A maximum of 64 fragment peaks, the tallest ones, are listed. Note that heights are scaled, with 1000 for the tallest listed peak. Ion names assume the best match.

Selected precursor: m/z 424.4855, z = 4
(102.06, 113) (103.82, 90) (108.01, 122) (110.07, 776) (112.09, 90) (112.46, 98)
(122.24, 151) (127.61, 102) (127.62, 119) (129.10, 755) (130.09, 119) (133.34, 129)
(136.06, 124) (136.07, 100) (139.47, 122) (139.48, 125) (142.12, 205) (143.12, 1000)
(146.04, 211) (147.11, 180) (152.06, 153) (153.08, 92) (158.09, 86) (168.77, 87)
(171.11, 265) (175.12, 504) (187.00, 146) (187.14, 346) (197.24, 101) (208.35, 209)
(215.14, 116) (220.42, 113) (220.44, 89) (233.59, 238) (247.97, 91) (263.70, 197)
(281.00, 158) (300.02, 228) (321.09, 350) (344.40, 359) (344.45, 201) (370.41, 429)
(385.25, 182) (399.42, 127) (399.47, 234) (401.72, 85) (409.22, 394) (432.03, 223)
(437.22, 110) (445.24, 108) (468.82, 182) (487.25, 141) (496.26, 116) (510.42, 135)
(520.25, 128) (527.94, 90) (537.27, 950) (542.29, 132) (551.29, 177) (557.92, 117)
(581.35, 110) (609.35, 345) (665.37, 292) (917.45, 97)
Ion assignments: immonium H at 110.07; immonium R-NH3 at 112.09; immonium Y at 136.07; y1-NH3 at 158.09; y1 at 175.12; a2 at 187.14; b2 at 215.14; y6 2+ at 401.72; y3 at 409.22; y9 2+ at 487.25; TTRH internal at 496.26; y4-NH3 at 520.25; y14 3+ at 527.94; y4 at 537.27; a5 at 581.35; b5 at 609.35; y5 at 665.37
Best hit: ITTRHIGGGHKQAYR, probability 99%
Mods: none
Formula: C73H119N27O20
Error: +0.3 ppm
Explained intensity: 34%
Bonds covered: 9 of 14
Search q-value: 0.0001
Precursor neutral mass: 1693.913 Da

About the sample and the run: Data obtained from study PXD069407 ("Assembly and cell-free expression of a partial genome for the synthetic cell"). Sample details: material: cell-free expression reaction (PURE system); time: 16 h at 37 °C; extract: tryptic digest. Proteins were digested with trypsin. The spectra were recorded on Q Exactive.